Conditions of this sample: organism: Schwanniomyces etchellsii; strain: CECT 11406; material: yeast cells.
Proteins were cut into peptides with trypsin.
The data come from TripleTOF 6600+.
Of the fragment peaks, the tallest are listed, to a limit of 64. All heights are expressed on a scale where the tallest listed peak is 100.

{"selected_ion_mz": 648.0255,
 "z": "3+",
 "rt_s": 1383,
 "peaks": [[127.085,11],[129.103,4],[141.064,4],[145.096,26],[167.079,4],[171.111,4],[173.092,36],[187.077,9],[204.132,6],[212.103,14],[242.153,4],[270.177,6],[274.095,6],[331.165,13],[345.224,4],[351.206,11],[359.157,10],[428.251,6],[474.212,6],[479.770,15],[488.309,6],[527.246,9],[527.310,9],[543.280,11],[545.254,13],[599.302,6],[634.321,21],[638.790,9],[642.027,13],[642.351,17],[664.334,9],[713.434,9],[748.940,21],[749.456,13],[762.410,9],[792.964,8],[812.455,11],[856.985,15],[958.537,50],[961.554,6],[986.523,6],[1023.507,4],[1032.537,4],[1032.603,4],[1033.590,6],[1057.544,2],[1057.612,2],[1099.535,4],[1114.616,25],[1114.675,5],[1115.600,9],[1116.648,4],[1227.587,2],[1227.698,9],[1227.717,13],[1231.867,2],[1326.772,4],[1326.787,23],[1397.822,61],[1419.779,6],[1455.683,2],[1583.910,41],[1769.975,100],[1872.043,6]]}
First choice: ATGESVAVIGVPVKPADFGK
P(correct): 99%
Modifications: none
Molecular formula: C88H144N22O27
Monoisotopic mass: 1941.0571 Da
Bond coverage: 14 of 19
Precursor neutral mass: 1941.055 Da
Stretches of unproven order: A1-T2, P12-V13, P15-D17, G19-K20
Marked peaks:
204.132 → y2
351.206 → y3
634.321 → y6
762.410 → y7
958.537 → y9
479.770 → y9(2+)
1057.612 → y10
1114.616 → y11
1227.717 → y12
1326.772 → y13
1397.822 → y14
748.940 → y15(2+)
1583.910 → y16
856.985 → y17(2+)
1769.975 → y18
173.092 → b2
359.157 → b4
545.254 → b6
129.103 → y1-18
212.103 → b3-18
527.246 → b6-18
145.096 → a2
642.027 → parent-18(3+)
642.351 → parent-17(3+)
171.111 → internal VA